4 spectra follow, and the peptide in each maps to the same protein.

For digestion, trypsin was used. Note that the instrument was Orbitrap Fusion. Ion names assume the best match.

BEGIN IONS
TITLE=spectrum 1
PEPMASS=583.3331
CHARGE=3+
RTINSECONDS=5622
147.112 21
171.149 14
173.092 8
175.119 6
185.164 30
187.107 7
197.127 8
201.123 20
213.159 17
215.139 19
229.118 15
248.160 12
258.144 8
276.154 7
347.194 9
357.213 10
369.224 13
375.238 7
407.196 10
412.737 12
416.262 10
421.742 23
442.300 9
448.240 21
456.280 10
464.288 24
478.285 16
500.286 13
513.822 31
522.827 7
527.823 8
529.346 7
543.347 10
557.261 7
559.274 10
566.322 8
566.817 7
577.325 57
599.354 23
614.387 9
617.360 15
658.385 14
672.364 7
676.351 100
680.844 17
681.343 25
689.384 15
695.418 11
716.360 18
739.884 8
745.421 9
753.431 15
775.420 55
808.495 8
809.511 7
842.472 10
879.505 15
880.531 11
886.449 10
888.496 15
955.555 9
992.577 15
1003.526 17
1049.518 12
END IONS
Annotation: 147.112: y1, 276.154: y2, 347.194: y3, 448.240: y4, 676.351: y6, 775.420: y7, 888.496: y8, 1003.526: y9, 566.322: y10++, 689.384: y12++, 753.431: y13++, 617.360: b5, 258.144: y2-H2O, 559.274: y5-H2O, 500.286: b4-H2O, 599.354: b5-H2O, 842.472: b7-H2O, 421.742: b7-H2O++, 955.555: b8-H2O, 478.285: b8-H2O++, 527.823: b9-H2O++, 215.139: a2, 577.325: prec-H2O+++, 173.092: int. TA, 185.164: int. IV-CO, 201.123: int. DI-CO, 213.159: int. IV, 229.118: int. DI, 375.238: int. KFV, 456.280: int. VKDI
ID: ELKFVKDIVVETAEK, probability 99%
Probable co-eluting peptide: VVASPKPAEIVEIGAIR/3 at m/z 583.68, with 175.119: y1, 357.213: b4, 416.262: y4, 529.346: y5, 658.385: y6, 992.577: b10

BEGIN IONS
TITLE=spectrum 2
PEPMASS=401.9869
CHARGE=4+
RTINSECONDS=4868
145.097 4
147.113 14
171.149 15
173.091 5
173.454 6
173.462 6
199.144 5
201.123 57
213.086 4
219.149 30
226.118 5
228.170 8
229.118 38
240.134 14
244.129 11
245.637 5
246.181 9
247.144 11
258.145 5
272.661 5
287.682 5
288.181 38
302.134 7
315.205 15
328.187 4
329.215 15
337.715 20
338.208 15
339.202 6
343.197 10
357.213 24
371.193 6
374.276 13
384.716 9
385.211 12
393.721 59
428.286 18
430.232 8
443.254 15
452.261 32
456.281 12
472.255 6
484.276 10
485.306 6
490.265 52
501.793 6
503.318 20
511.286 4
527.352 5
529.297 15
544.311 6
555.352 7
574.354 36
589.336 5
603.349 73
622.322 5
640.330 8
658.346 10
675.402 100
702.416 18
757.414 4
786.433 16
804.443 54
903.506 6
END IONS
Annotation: 147.113: y1, 246.181: y2, 374.276: y3, 503.318: y4, 574.354: y5, 287.682: y5++, 675.402: y6, 338.208: y6++, 804.443: y7, 903.506: y8, 452.261: y8++, 501.793: y9++, 247.144: b2, 490.265: b4, 245.637: b4++, 603.349: b5, 702.416: b6, 228.170: y2-H2O, 485.306: y4-H2O, 786.433: y7-H2O, 393.721: y7-H2O++, 443.254: y8-H2O++, 472.255: b4-H2O, 343.197: b6-NH3++, 219.149: a2, 145.097: int. TA-CO, 171.149: int. VV-CO, 173.091: int. TA, 199.144: int. VV, 201.123: int. DI-CO, 229.118: int. DI, 240.134: int. EK-H2O, 244.129: int. KD, 258.145: int. EK, 302.134: int. ETA, 328.187: int. DIV, 357.213: int. KDI, 430.232: int. TAEK, 456.281: int. VKDI
ID: FVKDIVVETAEKVK, probability 99%

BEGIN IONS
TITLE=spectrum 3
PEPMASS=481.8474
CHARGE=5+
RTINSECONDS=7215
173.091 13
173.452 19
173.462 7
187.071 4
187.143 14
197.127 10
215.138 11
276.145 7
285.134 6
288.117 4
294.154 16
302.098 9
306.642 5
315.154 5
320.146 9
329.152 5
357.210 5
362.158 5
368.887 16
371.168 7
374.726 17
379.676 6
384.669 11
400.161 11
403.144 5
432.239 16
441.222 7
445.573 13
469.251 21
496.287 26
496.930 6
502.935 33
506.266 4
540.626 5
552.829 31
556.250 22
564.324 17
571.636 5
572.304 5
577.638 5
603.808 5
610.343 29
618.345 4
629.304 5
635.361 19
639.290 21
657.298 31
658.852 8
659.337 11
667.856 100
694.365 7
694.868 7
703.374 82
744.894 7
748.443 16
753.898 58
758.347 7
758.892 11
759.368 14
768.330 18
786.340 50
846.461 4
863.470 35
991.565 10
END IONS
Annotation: 564.324: y4, 635.361: y5, 748.443: y6, 374.726: y6++, 863.470: y7, 432.239: y7++, 991.565: y8, 496.287: y8++, 552.829: y9++, 368.887: y9+++, 610.343: y10++, 667.856: y11++, 445.573: y11+++, 703.374: y12++, 469.251: y12+++, 753.898: y13++, 502.935: y13+++, 540.626: y14+++, 294.154: b3, 441.222: b4, 556.250: b5, 657.298: b6, 329.152: b6++, 786.340: b7, 658.852: y11-H2O++, 659.337: y11-NH3++, 694.365: y12-H2O++, 744.894: y13-H2O++, 276.145: b3-H2O, 639.290: b6-H2O, 320.146: b6-H2O++, 768.330: b7-H2O, 384.669: b7-H2O++, 629.304: a6, 758.347: a7, 173.091: int. TA, 187.071: int. AD, 187.143: int. LT-CO, 197.127: int. LT-H2O, 215.138: int. LT, 285.134: int. HF, 288.117: int. TAD, 302.098: int. ADD, 357.210: int. DLK, 400.161: int. HFD, 403.144: int. TADD, 694.868: y12-H2O++ isotope
ID: GVHFDTELTADDLKDLANRFK, probability 99%

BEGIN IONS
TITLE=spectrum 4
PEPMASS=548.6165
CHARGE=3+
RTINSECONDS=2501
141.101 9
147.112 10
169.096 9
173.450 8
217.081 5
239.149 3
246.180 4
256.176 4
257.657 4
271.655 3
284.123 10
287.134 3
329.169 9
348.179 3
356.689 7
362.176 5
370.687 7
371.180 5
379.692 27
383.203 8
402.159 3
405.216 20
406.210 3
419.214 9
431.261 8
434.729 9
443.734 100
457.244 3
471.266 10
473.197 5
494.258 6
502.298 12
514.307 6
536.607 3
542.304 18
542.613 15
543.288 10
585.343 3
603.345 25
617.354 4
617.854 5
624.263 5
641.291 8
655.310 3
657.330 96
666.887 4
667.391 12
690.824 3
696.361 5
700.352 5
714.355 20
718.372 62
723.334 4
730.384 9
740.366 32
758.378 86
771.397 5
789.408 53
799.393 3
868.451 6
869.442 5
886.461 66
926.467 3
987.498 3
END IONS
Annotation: 147.112: y1, 246.180: y2, 431.261: y4, 502.298: y5, 603.345: y6, 718.372: y7, 789.408: y8, 886.461: y9, 443.734: y9++, 494.258: y10++, 256.176: b2, 471.266: b4, 542.304: b5, 271.655: b5++, 657.330: b6, 329.169: b6++, 758.378: b7, 379.692: b7++, 926.467: b9, 771.397: y8-H2O, 868.451: y9-H2O, 869.442: y9-NH3, 434.729: y9-H2O++, 239.149: b2-NH3, 740.366: b7-H2O, 370.687: b7-H2O++, 371.180: b7-NH3++, 419.214: b8-H2O++, 655.310: b13-H2O++, 690.824: b14-H2O++, 514.307: a5, 730.384: a7, 542.613: prec-H2O+++, 141.101: int. PA-CO, 169.096: int. PA, 217.081: int. DT, 284.123: int. PAD, 287.134: int. TNA, 402.159: int. TNAD
ID: VRTNADTPADTANAVK, probability 99%

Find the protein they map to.
Pyruvate, phosphate dikinase (ppdK, C0CX47, [Clostridium] asparagiforme).

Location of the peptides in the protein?
GVHFDTELTADDLKDLANRFK (164-184), VRTNADTPADTANAVK (538-553), ELKFVKDIVVETAEK (715-729), FVKDIVVETAEKVK (718-731).

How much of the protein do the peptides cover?
Coverage = 54/876 residues = 6%.